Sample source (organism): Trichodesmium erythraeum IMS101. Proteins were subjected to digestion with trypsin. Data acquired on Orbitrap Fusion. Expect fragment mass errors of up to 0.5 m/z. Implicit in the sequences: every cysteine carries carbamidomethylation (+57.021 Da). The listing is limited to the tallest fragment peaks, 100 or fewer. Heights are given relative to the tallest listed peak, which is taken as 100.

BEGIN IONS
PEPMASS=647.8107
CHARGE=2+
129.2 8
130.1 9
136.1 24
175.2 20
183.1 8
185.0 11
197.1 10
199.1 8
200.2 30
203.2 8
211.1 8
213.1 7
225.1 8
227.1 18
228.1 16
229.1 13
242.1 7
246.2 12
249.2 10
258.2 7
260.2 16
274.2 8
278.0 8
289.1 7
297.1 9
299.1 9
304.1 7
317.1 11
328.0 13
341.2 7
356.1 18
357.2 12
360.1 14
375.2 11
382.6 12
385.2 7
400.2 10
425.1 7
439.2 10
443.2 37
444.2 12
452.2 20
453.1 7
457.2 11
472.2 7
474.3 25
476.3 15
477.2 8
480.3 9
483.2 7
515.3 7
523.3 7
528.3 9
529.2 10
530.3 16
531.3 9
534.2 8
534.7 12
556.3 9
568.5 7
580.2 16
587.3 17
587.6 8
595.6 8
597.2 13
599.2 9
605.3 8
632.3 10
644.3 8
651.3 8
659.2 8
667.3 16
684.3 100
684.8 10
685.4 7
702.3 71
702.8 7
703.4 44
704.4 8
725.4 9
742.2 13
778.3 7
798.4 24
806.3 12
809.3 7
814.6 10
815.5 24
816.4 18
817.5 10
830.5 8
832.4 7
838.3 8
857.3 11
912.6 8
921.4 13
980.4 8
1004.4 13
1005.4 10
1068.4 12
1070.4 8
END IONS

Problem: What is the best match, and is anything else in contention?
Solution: DSGGYLPETDLK
ID confidence: firm, 99%

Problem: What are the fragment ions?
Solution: 136.1 (imm(Y)), 175.2 (a(2)), 185.0 (b(2)-H2O), 203.2 (b(2)), 242.1 (b(3)-H2O), 260.2 (y(2)), 289.1 (a(4)), 299.1 (b(4)-H2O), 317.1 (b(4)), 375.2 (y(3)), 452.2 (a(5)), 476.3 (y(4)), 480.3 (b(5)), 587.3 (y(5)-H2O), 605.3 (y(5)), 684.3 (y(6)-H2O), 702.3 (y(6)), 815.5 (y(7))

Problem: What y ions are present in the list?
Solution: y2, y3, y4, y5, y6 and y7.